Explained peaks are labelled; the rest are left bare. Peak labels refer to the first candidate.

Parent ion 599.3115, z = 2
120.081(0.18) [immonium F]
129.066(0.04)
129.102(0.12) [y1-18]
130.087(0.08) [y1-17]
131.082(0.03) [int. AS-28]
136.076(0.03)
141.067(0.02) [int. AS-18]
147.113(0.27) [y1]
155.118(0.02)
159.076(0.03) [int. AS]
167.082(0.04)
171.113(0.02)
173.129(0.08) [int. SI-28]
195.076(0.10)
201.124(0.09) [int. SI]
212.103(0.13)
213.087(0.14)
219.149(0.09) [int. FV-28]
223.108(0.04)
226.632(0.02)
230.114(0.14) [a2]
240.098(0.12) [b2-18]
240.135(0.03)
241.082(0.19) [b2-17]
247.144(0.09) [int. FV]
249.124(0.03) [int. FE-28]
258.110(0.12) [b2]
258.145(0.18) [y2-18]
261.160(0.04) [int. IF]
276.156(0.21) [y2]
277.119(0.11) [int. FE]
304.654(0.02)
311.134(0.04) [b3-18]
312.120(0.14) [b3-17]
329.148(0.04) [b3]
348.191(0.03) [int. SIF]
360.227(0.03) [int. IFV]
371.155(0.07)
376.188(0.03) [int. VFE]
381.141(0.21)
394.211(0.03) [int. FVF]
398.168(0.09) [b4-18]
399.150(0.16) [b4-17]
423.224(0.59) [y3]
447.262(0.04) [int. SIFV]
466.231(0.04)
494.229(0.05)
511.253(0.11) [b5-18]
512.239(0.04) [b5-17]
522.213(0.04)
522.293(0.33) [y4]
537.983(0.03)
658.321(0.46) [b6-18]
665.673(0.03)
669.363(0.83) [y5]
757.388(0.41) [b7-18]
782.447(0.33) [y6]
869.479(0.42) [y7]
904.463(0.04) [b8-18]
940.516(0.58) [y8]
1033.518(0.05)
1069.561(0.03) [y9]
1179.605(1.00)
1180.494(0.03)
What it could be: {"QEASIFVFEK": "very strong"}
Modifications: none
Chemical formula: C56H84N12O17
Calculated mass: 1196.6077 Da
Precursor error: +0.6 ppm
Explained intensity: 76%
Bonds covered: 9 of 9
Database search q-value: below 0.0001
Source protein: SCY1-like protein 2 (LOC113500054, A0A7E5W7P2)
Location: 58-67
Organism: Trichoplusia ni
Order not shown by the fragments: none

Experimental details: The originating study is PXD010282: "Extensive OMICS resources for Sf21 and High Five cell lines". Organisms in this study: Spodoptera frugiperda and Trichoplusia ni. The proteins had been digested by trypsin. Fragments with a clear isotope pattern were recalculated as singly charged ions.